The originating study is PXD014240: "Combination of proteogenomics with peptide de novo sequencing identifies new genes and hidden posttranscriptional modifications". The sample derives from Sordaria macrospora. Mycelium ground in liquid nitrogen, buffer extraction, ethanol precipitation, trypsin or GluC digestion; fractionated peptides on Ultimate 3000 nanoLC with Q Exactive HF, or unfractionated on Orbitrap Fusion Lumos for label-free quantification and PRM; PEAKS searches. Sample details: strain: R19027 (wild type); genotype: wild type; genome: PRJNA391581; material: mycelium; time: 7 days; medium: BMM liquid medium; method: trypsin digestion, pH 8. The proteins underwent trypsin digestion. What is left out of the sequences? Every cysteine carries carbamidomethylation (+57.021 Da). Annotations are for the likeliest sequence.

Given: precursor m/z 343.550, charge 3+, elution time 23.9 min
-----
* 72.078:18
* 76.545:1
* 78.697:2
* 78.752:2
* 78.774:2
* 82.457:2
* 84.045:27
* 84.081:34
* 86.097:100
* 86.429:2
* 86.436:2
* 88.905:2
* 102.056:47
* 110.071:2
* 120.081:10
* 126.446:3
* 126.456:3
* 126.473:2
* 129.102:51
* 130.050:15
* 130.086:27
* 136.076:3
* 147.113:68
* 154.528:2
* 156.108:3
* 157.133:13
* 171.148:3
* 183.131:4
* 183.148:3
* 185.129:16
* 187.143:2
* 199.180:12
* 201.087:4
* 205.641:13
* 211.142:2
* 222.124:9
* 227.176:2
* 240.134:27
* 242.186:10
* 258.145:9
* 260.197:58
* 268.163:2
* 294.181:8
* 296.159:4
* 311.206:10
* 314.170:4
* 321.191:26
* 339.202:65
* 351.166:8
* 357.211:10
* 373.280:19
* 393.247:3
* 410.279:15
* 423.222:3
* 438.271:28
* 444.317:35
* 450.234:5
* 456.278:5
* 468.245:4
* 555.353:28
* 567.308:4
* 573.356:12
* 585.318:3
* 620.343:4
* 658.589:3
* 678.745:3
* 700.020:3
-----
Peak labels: 147.11 = y1 | 260.20 = y2 | 373.28 = y3 | 187.14 = y3 2+ | 444.32 = y4 | 573.36 = y5 | 258.15 = b2 | 357.21 = b3 | 456.28 = b4 | 585.32 = b5 | 129.10 = y1-H2O | 130.09 = y1-NH3 | 242.19 = y2-H2O | 555.35 = y5-H2O | 240.13 = b2-H2O | 339.20 = b3-H2O | 438.27 = b4-H2O | 567.31 = b5-H2O | 102.06 = a1 | 157.13 = internal AI-CO | 185.13 = internal AI | 199.18 = internal II-CO | 201.09 = internal EA | 227.18 = internal II | 296.16 = internal EAI-H2O | 314.17 = internal EAI | 72.08 = Imm-V | 84.05 = Imm-E-H2O | 84.08 = Imm-K-NH3 | 86.10 = Imm-L/I
Match: EKVVEAIIK
Confidence: 0.99
PTMs: none
Calculated mass: 1027.6277 Da
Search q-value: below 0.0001
Protein: Sorting nexin MVP1 (SMACR_02076, A0A8S8ZVA5)
Location: 707-715
Taxon: Sordaria macrospora
Residues the ladder does not order: E1-K2